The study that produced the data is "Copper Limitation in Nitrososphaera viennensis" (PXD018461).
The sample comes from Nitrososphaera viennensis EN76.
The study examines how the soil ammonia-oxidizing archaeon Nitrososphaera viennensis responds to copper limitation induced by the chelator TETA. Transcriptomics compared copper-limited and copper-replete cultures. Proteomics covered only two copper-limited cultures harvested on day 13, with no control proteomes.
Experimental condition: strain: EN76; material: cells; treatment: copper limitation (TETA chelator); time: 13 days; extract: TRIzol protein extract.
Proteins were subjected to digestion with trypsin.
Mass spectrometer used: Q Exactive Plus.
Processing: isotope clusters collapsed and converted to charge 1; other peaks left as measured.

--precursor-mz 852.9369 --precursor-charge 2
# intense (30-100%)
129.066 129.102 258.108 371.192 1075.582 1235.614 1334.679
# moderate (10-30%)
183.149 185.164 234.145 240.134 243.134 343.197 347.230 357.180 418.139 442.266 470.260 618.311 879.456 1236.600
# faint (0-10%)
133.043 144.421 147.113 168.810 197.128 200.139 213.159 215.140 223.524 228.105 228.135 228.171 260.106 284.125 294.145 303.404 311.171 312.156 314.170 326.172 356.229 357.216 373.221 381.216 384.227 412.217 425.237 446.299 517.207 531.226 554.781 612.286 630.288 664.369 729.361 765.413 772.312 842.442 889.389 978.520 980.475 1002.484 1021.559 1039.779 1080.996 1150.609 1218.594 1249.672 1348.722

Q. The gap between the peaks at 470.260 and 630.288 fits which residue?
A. Observed difference: 160.028. Matching residue: cysteine (C) with carbamidomethylation. Residue mass: 160.031.

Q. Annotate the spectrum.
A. 147.113 y1 +K; 234.145 y2 +S; 347.230 y3 +L; 446.299 y4 +V; 664.369 y6 +SM; 765.413 y7 +T; 879.456 y8 +N; 978.520 y9 +V; 1075.582 y10 +P; 1235.614 y11 +C[Carbamidomethyl]; 618.311 y11^2; 1334.679 y12 +V; 129.066 b2 +GA; 258.108 b3 +E; 371.192 b4 +I; 470.260 b5 +V; 630.288 b6 +C[Carbamidomethyl]; 129.102 y1-H2O; 1218.594 y11-NH3; 612.286 b6-H2O; 343.197 a4; 442.266 a5; 185.164 IV-CO internal; 197.128 PV internal; 213.159 IV internal; 215.140 EI-CO internal; 243.134 EI internal; 260.106 VC[Carbamidomethyl] internal; 311.171 PVN internal; 314.170 AEI internal; 412.217 PVNT internal; 133.043 imm C(cam)

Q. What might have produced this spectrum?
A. GAEIVC[Carbamidomethyl]PVNTSMVLSK
How sure: 99%

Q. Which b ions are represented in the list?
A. b2, b3, b4, b5 and b6.